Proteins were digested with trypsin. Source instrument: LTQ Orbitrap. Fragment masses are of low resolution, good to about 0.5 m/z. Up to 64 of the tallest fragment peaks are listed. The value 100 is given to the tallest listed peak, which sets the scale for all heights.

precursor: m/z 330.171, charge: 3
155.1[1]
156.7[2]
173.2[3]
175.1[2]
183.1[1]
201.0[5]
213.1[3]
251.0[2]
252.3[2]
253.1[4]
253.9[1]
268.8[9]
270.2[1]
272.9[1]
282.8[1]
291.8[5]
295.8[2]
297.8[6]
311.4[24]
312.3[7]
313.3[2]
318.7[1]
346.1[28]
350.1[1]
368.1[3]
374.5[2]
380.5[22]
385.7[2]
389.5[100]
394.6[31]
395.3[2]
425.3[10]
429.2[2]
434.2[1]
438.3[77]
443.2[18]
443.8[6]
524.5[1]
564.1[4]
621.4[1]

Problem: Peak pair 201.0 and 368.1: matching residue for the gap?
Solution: The step is 167.1; serine (S) with phosphorylation has residue mass 167.0 and matches it.

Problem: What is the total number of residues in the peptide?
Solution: 8 residues in total.

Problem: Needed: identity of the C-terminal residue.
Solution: Arginine [R].

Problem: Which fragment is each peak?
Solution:
156.7,y2^2
173.2,a2
175.1,y1
201.0,b2
311.4,y5^2
346.1,y6-H3PO4^2
368.1,b3
389.5,y7-H3PO4^2
394.6,y6^2
425.3,y3
438.3,y7^2
564.1,b5

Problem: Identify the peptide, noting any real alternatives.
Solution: LSS[Phospho]PVLHR (prob. 99%)